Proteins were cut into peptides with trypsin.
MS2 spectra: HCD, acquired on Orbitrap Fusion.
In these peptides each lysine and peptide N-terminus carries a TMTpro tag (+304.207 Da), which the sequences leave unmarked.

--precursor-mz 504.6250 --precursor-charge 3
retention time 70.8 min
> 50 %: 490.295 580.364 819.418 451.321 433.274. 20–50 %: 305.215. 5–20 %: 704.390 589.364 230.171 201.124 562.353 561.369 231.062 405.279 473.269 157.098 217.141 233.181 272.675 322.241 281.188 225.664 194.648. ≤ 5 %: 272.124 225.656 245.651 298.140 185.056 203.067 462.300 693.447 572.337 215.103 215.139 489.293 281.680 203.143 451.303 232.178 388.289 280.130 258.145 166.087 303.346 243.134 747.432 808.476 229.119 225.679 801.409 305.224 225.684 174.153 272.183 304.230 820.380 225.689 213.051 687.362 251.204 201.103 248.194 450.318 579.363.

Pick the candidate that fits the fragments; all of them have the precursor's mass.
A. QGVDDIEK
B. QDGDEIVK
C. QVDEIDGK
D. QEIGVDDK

A: QGVDDIEK. Number of matched b and y ions: 9 for A, 2 for B, 2 for C and 2 for D.

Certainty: 0.99
Fragment ions: 451.32 [y1]; 580.36 [y2]; 693.45 [y3]; 808.48 [y4]; 433.27 [b1]; 490.30 [b2]; 589.36 [b3]; 704.39 [b4]; 819.42 [b5]; 562.35 [y2-H2O]; 281.68 [y2-H2O++]; 473.27 [b2-NH3]; 572.34 [b3-NH3]; 687.36 [b4-NH3]; 801.41 [b5-H2O]; 405.28 [a1]; 462.30 [a2]; 561.37 [a3]; 157.10 [int(GV)]; 201.12 [int(DI-CO)]; 203.07 [int(DD-CO)]; 215.10 [int(VD)]; 215.14 [int(IE-CO)]; 229.12 [int(DI)]; 231.06 [int(DD)]; 243.13 [int(IE)]; 272.12 [int(GVD)]; 305.22 [cleaved tag]